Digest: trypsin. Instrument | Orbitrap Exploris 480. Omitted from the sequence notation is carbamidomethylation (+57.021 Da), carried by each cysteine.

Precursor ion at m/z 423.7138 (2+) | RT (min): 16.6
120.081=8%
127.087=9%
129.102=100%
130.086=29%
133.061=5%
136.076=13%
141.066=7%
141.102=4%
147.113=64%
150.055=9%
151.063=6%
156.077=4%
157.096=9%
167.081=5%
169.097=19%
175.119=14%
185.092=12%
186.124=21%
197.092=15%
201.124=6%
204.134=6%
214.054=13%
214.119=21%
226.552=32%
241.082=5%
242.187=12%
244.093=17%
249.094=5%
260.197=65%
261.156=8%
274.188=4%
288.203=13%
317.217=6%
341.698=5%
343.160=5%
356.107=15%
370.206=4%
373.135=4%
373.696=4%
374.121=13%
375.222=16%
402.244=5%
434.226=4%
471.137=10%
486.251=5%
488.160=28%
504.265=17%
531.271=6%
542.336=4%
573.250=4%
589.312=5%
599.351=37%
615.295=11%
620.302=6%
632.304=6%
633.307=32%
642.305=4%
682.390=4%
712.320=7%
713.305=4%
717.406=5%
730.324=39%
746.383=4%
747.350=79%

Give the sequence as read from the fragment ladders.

Precursor: m/z 423.7138; charge: 2+; neutral mass: 845.413 Da.

y ladder, read from the C-terminal end, beginning with water plus a proton (19.018):
y1 147.113: +128.095 = K
y2 260.197: +113.084 = L/I
y3 375.222: +115.025 = D
y4 504.265: +129.043 = E
y5 633.307: +129.042 = E
y6 747.350: +114.043 = N
Taking the last y ion from MH+ leaves 99.07 = V

Here is the b series, read from the N-terminus and starting from a proton (1.007):
b2 214.119: +213.112 = a gap that could be G + R, or N + V
b3 343.160: +129.041 = E

The matched sequence, VNEEDIK, has a theoretical mass of 845.413 Da. The masses do not tell L from I, so that choice is not read from the ladders.

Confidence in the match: very strong
Peak identities: 129.102: y1-H2O | 130.086: y1-NH3 | 147.113: y1 | 186.124: a2 | 197.092: b2-NH3 | 214.119: b2 | 242.187: y2-H2O | 244.093: NE internal | 260.197: y2 | 343.160: b3 | 356.107: EED-H2O internal | 373.135: NEE internal | 374.121: EED internal | 375.222: y3 | 486.251: y4-H2O | 488.160: NEED internal | 504.265: y4 | 615.295: y5-H2O | 633.307: y5 | 730.324: y6-NH3 | 747.350: y6